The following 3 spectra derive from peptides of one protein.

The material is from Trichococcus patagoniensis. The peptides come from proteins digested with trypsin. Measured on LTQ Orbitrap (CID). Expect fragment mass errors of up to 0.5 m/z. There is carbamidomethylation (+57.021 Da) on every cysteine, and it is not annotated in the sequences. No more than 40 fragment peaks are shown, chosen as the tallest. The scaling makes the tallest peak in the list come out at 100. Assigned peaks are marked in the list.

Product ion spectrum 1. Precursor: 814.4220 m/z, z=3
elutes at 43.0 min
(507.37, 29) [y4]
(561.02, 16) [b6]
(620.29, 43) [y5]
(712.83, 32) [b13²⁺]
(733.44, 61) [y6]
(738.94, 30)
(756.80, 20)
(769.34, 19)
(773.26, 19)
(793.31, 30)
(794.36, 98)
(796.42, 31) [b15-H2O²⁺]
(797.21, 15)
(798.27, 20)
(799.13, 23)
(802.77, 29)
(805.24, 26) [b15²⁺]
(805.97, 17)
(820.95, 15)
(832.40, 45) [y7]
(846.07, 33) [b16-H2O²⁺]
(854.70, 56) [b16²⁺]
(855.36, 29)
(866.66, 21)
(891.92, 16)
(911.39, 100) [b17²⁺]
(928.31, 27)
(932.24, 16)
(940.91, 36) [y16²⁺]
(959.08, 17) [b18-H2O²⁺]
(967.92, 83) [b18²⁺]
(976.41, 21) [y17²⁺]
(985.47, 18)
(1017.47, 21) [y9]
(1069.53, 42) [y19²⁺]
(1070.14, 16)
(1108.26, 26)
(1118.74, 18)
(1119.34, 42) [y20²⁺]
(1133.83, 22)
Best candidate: GM[+15.9949]VDAAFLAQM[+15.9949]KENAVLLNFAR (very strong)

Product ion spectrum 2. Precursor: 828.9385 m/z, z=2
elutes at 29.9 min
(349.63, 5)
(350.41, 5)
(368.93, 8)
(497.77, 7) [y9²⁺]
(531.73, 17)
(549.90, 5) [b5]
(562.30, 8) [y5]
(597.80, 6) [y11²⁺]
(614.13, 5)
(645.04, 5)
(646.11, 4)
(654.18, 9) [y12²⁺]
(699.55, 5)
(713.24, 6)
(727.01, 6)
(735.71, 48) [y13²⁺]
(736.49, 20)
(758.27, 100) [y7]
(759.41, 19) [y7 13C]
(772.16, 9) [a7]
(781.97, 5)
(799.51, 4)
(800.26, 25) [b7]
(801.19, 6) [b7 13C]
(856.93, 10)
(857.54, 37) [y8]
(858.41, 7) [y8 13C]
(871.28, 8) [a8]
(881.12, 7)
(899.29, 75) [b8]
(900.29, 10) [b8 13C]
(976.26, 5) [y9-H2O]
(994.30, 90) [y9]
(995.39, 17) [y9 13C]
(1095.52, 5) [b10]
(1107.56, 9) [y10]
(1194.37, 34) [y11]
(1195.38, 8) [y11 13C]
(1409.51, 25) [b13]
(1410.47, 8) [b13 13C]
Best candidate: ADYISIHVPVNAETK (very strong)

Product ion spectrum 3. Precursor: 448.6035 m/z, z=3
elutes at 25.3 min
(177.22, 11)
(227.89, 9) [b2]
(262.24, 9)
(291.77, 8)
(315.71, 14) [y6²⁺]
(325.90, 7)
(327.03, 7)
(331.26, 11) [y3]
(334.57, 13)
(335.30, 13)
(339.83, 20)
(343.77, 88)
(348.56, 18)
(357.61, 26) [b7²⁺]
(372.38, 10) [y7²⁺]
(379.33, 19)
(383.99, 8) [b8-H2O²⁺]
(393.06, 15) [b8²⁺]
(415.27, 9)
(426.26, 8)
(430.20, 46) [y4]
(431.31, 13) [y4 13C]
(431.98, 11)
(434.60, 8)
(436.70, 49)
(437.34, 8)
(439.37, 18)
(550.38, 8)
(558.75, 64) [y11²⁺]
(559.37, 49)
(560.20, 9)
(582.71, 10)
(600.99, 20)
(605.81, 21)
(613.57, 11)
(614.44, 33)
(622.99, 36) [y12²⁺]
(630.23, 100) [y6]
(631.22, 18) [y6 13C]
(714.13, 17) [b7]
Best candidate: VQKASSIAEVLAK (very strong)

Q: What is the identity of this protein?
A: D-3-phosphoglycerate dehydrogenase (C8U37_105167, A0A2T5IN82).

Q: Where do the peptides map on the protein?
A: VQKASSIAEVLAK (179-191), ADYISIHVPVNAETK (192-206), GMVDAAFLAQMKENAVLLNFAR (207-228).

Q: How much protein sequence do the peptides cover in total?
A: 50 of 389 residues, which is 13%.